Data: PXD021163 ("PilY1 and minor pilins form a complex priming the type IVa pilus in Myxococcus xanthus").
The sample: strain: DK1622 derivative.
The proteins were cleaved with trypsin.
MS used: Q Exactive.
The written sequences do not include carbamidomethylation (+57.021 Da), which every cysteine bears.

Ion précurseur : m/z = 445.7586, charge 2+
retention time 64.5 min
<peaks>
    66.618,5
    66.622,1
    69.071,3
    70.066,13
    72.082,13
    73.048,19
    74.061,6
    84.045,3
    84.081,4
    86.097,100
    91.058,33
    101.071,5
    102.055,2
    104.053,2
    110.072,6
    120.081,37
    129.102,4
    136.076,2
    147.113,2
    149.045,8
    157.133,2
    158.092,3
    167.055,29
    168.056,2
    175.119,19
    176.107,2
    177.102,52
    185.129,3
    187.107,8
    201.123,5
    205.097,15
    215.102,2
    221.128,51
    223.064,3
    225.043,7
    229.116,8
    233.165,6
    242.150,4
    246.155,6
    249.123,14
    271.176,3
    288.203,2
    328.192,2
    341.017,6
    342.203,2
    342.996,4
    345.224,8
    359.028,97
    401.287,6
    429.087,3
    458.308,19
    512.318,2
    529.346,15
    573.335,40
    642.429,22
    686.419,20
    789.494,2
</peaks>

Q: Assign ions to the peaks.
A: [(72.08, "V immonium"), (86.10, "L/I immonium"), (120.08, "F immonium"), (158.09, "y1-17"), (175.12, "y1"), (177.10, "a2"), (201.12, "ID-28 internal"), (205.10, "b2"), (229.12, "ID internal"), (246.16, "y2"), (342.20, "IDL internal"), (345.22, "y3"), (458.31, "y4"), (573.34, "y5"), (686.42, "y6")]

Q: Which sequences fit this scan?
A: GFIDLVAR (99%)

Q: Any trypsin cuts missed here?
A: No missed cleavages.

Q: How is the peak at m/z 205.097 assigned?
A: m/z 205.097 = b2; the first 2 residues (GF), charge 1+.